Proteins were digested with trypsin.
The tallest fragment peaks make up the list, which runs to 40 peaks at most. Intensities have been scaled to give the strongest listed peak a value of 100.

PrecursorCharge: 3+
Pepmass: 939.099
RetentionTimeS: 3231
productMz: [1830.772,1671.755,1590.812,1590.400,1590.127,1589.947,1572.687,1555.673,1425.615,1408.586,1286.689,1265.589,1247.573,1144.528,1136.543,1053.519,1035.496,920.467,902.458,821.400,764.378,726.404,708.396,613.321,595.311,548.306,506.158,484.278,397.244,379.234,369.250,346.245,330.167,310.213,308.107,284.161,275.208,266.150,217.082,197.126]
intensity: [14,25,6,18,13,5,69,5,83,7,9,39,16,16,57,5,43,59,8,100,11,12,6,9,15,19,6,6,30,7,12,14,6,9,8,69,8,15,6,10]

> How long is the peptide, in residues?
It contains 26 residues.

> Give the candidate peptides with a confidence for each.
SPVLSELGSNC[Carbamidomethyl]VFC[Carbamidomethyl]ETDVGSESDAKK
How sure: near certain, 99%

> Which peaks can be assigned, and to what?
ion	m/z
SE internal	217.082
b3-H2O	266.150
y2	275.208
b3	284.161
FC[Carbamidomethyl] internal	308.107
PVL internal	310.213
LSE internal	330.167
y3	346.245
a4	369.250
b4-H2O	379.234
b4	397.244
b5	484.278
C[Carbamidomethyl]ETD internal	506.158
y5	548.306
b6-H2O	595.311
b6	613.321
b7-H2O	708.396
b7	726.404
y7	764.378
y8	821.400
y9-H2O	902.458
y9	920.467
y10	1035.496
y11	1136.543
b11	1144.528
y12-H2O	1247.573
y12	1265.589
y13-NH3	1408.586
y13	1425.615
y14-NH3	1555.673
y14	1572.687
y15	1671.755

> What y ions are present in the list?
y2, y3, y5, y7, y8, y9, y10, y11, y12, y13, y14 and y15.